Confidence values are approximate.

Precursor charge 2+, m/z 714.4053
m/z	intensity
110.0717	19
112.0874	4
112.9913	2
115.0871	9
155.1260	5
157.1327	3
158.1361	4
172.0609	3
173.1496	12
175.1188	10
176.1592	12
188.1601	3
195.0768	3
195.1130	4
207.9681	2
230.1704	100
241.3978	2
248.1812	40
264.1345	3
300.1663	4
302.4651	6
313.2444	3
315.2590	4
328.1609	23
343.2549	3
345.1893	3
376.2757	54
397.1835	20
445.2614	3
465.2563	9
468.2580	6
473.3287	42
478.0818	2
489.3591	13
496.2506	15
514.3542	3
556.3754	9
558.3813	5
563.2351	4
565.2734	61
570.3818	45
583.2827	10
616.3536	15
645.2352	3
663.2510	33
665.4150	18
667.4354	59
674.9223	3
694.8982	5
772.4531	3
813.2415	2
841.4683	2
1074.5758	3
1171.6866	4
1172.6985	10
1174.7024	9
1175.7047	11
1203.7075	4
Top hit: [TMT6plex]-LGRSES[Phospho]LK[TMT6plex] (good, 90%); or [TMT6plex]-VPAS[Phospho]PPPPK[TMT6plex] (speculative, 5%)
Molecular formula: C53[13C]8H109N14[15N]2O20P
Precursor error: +0.7 ppm
Observed mass: 1426.796 Da
Residues the ladder does not order: G2-R3, S4-E5
Peak annotations (top candidate):
- 230.1704: whole tag
- 376.2757: y1
- 665.4150: p-H3PO4^2
- 489.3591: y2
- 556.3754: b3
- 558.3813: y3-H3PO4
- 112.0874: immonium R-NH3
- 315.2590: a1
- 772.4531: b5
- 343.2549: b1
- 841.4683: b6-H3PO4

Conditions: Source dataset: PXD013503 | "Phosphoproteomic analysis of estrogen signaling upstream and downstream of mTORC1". The material is from Homo sapiens. The sample: strain: MCF-7; material: cells; mixed conditions: estrogen; estrogen plus rapamycin. Measured on Q Exactive.